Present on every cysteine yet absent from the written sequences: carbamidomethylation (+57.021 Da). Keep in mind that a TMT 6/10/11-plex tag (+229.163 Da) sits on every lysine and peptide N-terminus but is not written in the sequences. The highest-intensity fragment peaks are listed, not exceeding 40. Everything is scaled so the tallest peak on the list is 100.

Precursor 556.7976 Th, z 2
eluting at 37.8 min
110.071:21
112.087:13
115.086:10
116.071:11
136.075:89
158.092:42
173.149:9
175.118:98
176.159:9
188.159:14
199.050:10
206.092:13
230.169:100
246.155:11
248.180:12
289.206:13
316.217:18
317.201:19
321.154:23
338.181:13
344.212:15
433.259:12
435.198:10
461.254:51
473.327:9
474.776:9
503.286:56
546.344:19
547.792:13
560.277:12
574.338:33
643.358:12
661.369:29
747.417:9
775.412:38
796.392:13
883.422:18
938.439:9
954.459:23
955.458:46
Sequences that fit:
#1 SGSISNYR (high, 99%)
Modifications: only the fixed ones | Molecular formula: C44[13C]4H78N13[15N]O16 | Mass error: -1.6 ppm | Cleavages seen: 6 of 7 | Species: Mus musculus
Assigned peaks:
110.071:21 none
112.087:13 immonium R-NH3
115.086:10 none
116.071:11 none
136.075:89 immonium Y
158.092:42 y1-NH3
173.149:9 none
175.118:98 y1
176.159:9 none
188.159:14 none
199.050:10 none
206.092:13 none
230.169:100 intact tag
246.155:11 none
248.180:12 none
289.206:13 a1
316.217:18 none
317.201:19 b1
321.154:23 y2-NH3
338.181:13 y2
344.212:15 none
433.259:12 a3
435.198:10 y3-NH3
461.254:51 b3
473.327:9 none
474.776:9 none
503.286:56 none
546.344:19 a4
547.792:13 precursor-H2O^2+
560.277:12 none
574.338:33 b4
643.358:12 b5-H2O
661.369:29 b5
747.417:9 a6
775.412:38 b6
796.392:13 y7
883.422:18 none
938.439:9 none
954.459:23 none
955.458:46 none

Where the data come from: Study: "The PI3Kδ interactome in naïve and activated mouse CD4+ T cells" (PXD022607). Sample: Mus musculus. Recorded for this sample: material: CD4+ T cell blasts; extract: streptavidin affinity purification; mixed: p110δ-AviTag vs control pull-down, unstimulated vs TCR-stimulated. The protein sample was treated with trypsin for digestion. Acquisition: HCD on Q Exactive Plus.